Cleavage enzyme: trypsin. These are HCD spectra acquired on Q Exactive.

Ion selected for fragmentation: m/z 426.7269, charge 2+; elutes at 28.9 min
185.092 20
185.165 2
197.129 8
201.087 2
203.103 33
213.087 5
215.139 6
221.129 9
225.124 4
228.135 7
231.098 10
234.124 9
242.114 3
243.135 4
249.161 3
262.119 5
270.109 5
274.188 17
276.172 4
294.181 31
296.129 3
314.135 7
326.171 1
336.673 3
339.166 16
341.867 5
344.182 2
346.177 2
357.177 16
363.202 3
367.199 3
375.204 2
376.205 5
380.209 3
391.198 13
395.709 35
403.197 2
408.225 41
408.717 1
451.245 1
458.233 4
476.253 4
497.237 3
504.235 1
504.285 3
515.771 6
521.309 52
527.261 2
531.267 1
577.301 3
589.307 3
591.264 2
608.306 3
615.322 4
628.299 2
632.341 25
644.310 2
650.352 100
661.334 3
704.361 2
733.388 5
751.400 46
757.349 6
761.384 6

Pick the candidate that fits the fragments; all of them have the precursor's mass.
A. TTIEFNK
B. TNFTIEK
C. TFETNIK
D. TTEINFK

D, namely TTEINFK. Ion matches (b and y): 5 for A, 3 for B, 2 for C and 7 for D.

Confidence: 99%
Assignments:
* 185.092 = b_2-H2O+
* 203.103 = b_2+
* 213.087 = int TE-H2O
* 215.139 = int EI-CO
* 225.124 = int EI-H2O
* 228.135 = int IN
* 231.098 = int TE
* 234.124 = int NF-CO
* 243.135 = int EI
* 262.119 = int NF
* 276.172 = y_2-H2O+
* 294.181 = y_2+
* 314.135 = b_3-H2O+
* 326.171 = int TEI-H2O
* 339.166 = int EIN-H2O
* 344.182 = int TEI
* 357.177 = int EIN
* 367.199 = y_6-H2O++
* 375.204 = int INF
* 376.205 = y_6++
* 391.198 = y_3-NH3+
* 408.225 = y_3+
* 504.285 = y_4-NH3+
* 521.309 = y_4+
* 632.341 = y_5-H2O+
* 650.352 = y_5+
* 733.388 = y_6-H2O+
* 751.400 = y_6+